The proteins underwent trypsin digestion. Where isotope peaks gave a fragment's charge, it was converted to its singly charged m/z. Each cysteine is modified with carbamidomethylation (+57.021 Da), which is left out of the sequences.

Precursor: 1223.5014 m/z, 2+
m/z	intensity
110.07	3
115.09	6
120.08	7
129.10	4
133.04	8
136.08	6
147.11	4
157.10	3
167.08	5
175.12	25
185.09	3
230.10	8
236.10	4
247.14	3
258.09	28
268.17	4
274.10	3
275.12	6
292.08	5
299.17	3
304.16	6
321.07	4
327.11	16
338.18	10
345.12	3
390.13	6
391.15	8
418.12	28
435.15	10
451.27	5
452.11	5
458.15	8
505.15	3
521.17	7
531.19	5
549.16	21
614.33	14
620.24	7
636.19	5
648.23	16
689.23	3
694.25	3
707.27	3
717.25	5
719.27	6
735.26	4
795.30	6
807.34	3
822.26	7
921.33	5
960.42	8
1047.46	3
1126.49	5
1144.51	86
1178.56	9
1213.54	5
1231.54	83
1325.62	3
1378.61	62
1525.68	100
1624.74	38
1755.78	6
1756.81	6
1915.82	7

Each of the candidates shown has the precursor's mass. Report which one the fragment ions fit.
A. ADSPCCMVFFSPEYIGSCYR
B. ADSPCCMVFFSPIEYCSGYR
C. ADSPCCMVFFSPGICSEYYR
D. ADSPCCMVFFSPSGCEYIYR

ADSPCCMVFFSPSGCEYIYR (D). Totals of matched b and y ions: 14 for A, 14 for B, 14 for C and 17 for D.

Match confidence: 99%
Annotation: 175.12 y1, 338.18 y2, 451.27 y3, 614.33 y4, 960.42 y7, 1047.46 y8, 1144.51 y9, 1231.54 y10, 1378.61 y11, 1525.68 y12, 1624.74 y13, 1755.78 y14, 1915.82 y15, 274.10 b3, 531.19 b5, 822.26 b7, 921.33 b8, 1126.49 y9-H2O, 1213.54 y10-H2O, 157.10 internal-SP-CO, 167.08 internal-SP-H2O, 185.09 internal-SP, 230.10 internal-PC-CO, 247.14 internal-VF, 258.09 internal-PC, 292.08 internal-CM, 321.07 internal-CC, 327.11 internal-SPC-H2O, 345.12 internal-SPC, 391.15 internal-CMV, 418.12 internal-PCC, 452.11 internal-CCM, 505.15 internal-SPCC, 549.16 internal-PCCM, 648.23 internal-PCCMV, 694.25 internal-PSGCEY, 795.30 internal-PCCMVF, 120.08 immonium F, 133.04 immonium C(cam), 136.08 immonium Y